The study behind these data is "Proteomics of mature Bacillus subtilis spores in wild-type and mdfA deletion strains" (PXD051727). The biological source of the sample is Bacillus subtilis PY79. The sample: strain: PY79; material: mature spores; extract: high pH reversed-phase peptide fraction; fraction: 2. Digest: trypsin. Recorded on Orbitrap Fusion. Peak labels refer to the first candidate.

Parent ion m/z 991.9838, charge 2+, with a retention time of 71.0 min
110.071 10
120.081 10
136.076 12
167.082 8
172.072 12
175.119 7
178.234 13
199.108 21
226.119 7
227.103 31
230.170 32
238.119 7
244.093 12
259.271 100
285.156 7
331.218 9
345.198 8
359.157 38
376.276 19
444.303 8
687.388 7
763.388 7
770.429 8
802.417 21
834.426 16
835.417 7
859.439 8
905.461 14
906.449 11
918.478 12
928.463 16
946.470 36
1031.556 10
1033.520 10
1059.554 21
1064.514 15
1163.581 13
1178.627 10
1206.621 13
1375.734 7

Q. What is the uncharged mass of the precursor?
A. Result 1981.953 Da; calc: (m/z − 1.00728) × 2.

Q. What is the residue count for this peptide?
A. Its length is 16 residues.

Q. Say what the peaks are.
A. y3 +PEN at 359.157, b1 +(+229.16)-T at 331.218, b2 +I at 444.303, b4 +NE at 687.388, b5 +D at 802.417, b6 +G at 859.439, b7 +S at 946.470, b8 +L at 1059.554, b9 +F at 1206.621, y2-H2O at 244.093, b7-H2O at 928.463, a7 at 918.478, a8 at 1031.556, a9 at 1178.627, imm. F at 120.081, imm. Y at 136.076, tag ion at 230.170

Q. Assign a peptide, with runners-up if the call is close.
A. (+229.16)-TINEDGSLFYPSAPEN
Assignment confidence: 99%

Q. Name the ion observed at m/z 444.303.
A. The identity of the m/z 444.303 peak is b2: the first 2 residues (TI), charge 1+.

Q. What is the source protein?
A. Laccase (cotA, P07788), residues 199 to 214.

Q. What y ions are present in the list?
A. y3.

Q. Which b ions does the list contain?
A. b1, b2, b4, b5, b6, b7, b8 and b9.